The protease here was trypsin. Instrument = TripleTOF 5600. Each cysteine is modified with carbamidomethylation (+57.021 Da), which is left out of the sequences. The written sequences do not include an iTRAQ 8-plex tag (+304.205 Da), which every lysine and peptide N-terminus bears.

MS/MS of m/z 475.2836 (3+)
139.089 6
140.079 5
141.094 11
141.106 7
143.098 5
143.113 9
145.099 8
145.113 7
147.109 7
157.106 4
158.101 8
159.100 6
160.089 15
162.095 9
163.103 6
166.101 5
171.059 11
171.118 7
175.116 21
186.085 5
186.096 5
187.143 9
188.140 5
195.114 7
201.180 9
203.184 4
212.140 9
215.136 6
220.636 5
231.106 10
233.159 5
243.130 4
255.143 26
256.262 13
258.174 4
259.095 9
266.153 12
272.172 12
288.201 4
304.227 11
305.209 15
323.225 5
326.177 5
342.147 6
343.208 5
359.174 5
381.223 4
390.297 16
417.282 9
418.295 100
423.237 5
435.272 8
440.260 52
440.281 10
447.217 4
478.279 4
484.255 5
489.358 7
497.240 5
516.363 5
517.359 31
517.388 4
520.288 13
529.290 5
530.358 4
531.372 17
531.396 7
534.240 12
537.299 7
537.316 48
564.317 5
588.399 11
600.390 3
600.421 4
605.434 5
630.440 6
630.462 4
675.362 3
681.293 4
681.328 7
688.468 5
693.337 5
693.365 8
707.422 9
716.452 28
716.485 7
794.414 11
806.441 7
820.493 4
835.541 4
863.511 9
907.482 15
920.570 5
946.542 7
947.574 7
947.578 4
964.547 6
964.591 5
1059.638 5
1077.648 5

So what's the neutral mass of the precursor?
1422.829 Da; that is (m/z − 1.00728) times 3.

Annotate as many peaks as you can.
y(1) 175.116; y(2) 288.201; y(3) 435.272; y(4) 564.317; y(5) 693.365; y(6) 806.441; y(7) 907.482; b(1) 418.295; b(2) 517.359; y(1)-H2O 157.106; a(1) 390.297; intact tag 305.209

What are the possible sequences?
#1 LVTLEEFLR (prob. 99%)
Looks chimeric with: LLGQFTLIGIPPAPR (4+), giving y(2) 272.172; y(3) 343.208; y(4) 440.260; y(5) 537.316; b(3) 588.399; y(7) 707.422